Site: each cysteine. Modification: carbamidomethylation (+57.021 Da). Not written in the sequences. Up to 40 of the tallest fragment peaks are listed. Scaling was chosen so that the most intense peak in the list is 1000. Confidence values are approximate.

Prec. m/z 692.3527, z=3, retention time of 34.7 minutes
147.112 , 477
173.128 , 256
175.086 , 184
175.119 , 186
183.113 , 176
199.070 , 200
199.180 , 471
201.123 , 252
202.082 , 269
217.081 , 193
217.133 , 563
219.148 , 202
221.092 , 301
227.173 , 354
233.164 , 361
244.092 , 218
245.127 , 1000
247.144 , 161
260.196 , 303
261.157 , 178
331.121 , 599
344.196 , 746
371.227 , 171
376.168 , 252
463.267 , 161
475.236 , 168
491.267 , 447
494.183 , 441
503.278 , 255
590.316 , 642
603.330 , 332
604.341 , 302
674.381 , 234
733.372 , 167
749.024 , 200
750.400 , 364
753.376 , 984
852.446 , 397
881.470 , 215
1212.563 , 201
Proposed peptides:
1. KMPFVFLSGSEVYSNEIK, almost certain
Error: -4.0 ppm
Matched intensity: 51%
Backbone bonds with an ion: 9 of 17
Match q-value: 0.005
Residues the ladder does not order: K1-V5, S8-E11, N15-E16
Labelled peaks: 147.112: y1, 260.196: y2, 503.278: y4, 590.316: y5, 753.376: y6, 852.446: y7, 1212.563: y11, 603.330: b5, 750.400: b6, 371.227: y3-18, 733.372: b6-17, 331.121: int(SNE), 344.196: int(PFV), 376.168: int(MPF), 475.236: int(MPFV), 491.267: int(PFVF), 494.183: int(YSNE)

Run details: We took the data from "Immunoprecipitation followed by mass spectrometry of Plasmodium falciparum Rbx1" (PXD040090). Source species: Plasmodium falciparum 3D7. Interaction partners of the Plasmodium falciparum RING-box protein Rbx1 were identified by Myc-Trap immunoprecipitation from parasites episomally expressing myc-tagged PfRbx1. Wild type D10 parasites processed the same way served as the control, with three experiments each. Conditions of this sample: genotype: episomal PfRbx1-myc expression; treatment: Myc-Trap immunoprecipitation; extract: anti-Myc immunoprecipitate eluate. Digestion: trypsin. Acquisition details: instrument Q Exactive HF, fragmentation HCD.